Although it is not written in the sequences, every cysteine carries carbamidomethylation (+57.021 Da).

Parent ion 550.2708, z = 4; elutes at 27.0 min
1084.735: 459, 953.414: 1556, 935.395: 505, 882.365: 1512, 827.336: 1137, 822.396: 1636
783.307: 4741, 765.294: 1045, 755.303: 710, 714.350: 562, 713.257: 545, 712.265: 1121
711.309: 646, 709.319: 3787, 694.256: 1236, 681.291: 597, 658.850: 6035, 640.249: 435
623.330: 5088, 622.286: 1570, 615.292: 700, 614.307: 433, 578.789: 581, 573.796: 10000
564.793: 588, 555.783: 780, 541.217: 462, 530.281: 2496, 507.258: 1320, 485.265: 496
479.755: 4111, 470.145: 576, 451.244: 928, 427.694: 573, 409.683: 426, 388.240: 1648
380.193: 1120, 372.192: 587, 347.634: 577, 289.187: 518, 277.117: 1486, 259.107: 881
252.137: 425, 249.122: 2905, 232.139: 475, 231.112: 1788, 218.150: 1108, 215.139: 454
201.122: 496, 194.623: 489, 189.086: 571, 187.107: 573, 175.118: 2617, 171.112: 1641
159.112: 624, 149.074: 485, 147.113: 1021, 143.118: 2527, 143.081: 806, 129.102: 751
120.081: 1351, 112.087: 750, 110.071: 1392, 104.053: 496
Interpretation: ELHCGDAVAVSTGGLVEDGRR [99%]
Mods: only the fixed ones
Theoretical neutral mass: 2197.0546 Da
Explained intensity: 64%
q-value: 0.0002
Measured neutral mass: 2197.054 Da
Residues whose order the peaks leave open: E1-H3, C4-D6, G14-E17, G19-R20
Explained peaks:
- immonium H, 110.071
- immonium R-NH3, 112.087
- int. AV-CO, 143.118
- int. VS-CO, 159.112
- int. AV, 171.112
- y1, 175.118
- int. VS, 187.107
- int. ST, 189.086
- y3++, 194.623
- a2, 215.139
- y4++, 252.137
- b6-H2O++, 347.634
- b3, 380.193
- y3, 388.240
- y8++, 451.244
- int. HCGD, 470.145
- y9++, 479.755
- y10++, 530.281
- y11-H2O++, 564.793
- y11++, 573.796
- y5-H2O, 614.307
- y12++, 623.330
- y13++, 658.850
- b6-H2O, 694.256
- b6, 712.265
- y6-NH3, 714.350
- b7-H2O, 765.294
- b7, 783.307
- b8, 882.365
- b9-H2O, 935.395
- b9, 953.414
Probably co-isolated: EFLSDSMAAK (2+, m/z 549.76): y1 147.113, y2 218.150, b2 277.117, y3 289.187, y5 507.258, y6 622.286, y7 709.319, y8 822.396

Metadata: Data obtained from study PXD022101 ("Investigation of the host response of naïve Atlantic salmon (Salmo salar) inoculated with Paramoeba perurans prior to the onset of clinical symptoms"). The biological material was derived from Salmo salar. Naive Atlantic salmon were challenged with the amoeba Paramoeba perurans, the cause of amoebic gill disease, and gill and serum were sampled from unchallenged controls and at 2, 3, 4, 7, 9, 11 and 14 days post-inoculation (four fish per timepoint). Label-free proteomics compared each timepoint with naive controls to characterise the early host immune response. This deposit holds serum runs only. Experimental condition: material: blood serum. Peptides were generated by digestion with trypsin. Acquired on Q Exactive with HCD.